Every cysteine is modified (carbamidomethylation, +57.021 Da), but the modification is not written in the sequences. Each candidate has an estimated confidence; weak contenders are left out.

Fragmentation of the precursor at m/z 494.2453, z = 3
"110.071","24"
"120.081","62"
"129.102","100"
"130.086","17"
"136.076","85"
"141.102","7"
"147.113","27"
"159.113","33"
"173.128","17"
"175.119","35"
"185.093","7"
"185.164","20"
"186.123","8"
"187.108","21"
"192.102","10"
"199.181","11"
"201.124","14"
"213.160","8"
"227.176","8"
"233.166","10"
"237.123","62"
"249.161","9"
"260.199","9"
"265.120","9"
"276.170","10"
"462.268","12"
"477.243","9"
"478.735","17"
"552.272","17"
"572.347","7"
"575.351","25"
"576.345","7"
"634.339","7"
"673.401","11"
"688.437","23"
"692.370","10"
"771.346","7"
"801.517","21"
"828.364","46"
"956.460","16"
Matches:
  TYLFKGSQYW[+31.9898]R - 85%
Precursor mass error: -0.4 ppm
Share of listed intensity explained: 45%
Protein match: Vitronectin (VTN, P04004)
Position in protein: 219-229
Protein's organism: Homo sapiens
Stretches of unproven order: T1-Y2, S7-W10
Identified fragments: 136.076 is imm. Y; 237.123 is a2; 120.081 is imm. F; 828.364 is y6; 175.119 is y1; 478.735 is y7^2+; 552.272 is y8^2+; 956.460 is y7; 692.370 is b6-H2O; 276.170 is internal-FK; 265.120 is b2; 186.123 is internal-KG; 771.346 is y5

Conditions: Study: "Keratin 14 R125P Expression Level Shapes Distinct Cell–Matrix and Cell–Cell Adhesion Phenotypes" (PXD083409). Source species: Homo sapiens. Digestion enzyme: trypsin. The experiment used Q Exactive HF as its mass spectrometer.